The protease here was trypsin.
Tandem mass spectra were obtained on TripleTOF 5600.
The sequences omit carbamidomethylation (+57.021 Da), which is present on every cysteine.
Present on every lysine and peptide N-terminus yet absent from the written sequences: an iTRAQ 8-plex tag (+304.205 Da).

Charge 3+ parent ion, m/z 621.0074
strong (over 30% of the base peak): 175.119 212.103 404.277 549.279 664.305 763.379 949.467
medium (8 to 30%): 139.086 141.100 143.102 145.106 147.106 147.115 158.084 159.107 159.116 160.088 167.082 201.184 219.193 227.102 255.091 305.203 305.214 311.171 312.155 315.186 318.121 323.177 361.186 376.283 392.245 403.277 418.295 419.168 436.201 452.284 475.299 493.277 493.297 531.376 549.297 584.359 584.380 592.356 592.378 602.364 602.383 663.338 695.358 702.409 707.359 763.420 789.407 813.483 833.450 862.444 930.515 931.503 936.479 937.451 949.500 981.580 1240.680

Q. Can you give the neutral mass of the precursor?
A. 1860.000 Da, where the mass equals 3 times (m/z − 1.00728).

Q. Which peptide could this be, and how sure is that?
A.
1) VPTPNVSVVDLTCR (confidence 0.99)

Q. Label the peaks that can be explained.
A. 404.277 -> b1, 175.119 -> y1, 763.379 -> y6, 549.279 -> y4, 949.467 -> y8, 664.305 -> y5, 862.444 -> y7, 602.383 -> b3, 305.214 -> whole tag, 584.380 -> b3-H2O, 813.483 -> b5, 376.283 -> a1, 318.121 -> y2-NH3, 311.171 -> PNV internal, 981.580 -> b7-H2O, 436.201 -> y3, 419.168 -> y3-NH3